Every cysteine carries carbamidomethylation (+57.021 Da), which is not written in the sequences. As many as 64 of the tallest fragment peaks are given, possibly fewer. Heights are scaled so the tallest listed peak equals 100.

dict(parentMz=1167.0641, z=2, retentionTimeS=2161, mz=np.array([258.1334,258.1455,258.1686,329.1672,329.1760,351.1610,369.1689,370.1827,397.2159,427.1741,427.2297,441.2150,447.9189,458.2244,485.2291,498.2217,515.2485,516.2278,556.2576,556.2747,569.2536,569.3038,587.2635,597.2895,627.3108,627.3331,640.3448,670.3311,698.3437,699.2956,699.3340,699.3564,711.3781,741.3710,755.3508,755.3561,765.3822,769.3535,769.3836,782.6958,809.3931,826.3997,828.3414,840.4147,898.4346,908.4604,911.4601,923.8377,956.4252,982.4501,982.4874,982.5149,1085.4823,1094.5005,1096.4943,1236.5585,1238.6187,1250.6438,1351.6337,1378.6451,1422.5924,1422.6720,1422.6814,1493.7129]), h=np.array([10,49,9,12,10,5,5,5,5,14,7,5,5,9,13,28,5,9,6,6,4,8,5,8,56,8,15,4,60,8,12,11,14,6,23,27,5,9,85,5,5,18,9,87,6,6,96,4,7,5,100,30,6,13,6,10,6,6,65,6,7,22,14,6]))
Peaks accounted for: 982.49 b13, 911.46 b12, 840.41 b11, 769.38 b10, 1351.63 y14, 698.34 b9, 627.31 b8, 258.15 y3, 498.22 internal PAEEA, 755.36 y8, 1422.67 y15, 826.40 y9, 485.23 b6, 1236.56 y13-H2O, 329.18 y4, 458.22 y5, 597.29 internal PAVEEA, 1493.71 y16, 556.27 b7, 587.26 y6, 569.25 y6-H2O
Peptide: AAAAEAAAAAAAAPAVEEAPAEEAPAA
Probability: 0.99
Elemental formula: C99H157N27O38 | Theoretical neutral mass: 2332.1183 Da | Mass error: -2.0 ppm | Bond coverage: 14 of 26 | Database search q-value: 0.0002 | Protein: Small ribosomal subunit protein bS16 (rpsP, B8GVS9) | Neutral mass: 2332.114 Da | Cleavage: one end was not made by the enzyme

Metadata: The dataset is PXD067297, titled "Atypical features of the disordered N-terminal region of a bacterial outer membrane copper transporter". The sample was taken from Caulobacter vibrioides NA1000. Conditions of this sample: strain: NA1000; medium: PYE. The proteins underwent trypsin digestion. Spectra were acquired on timsTOF Pro.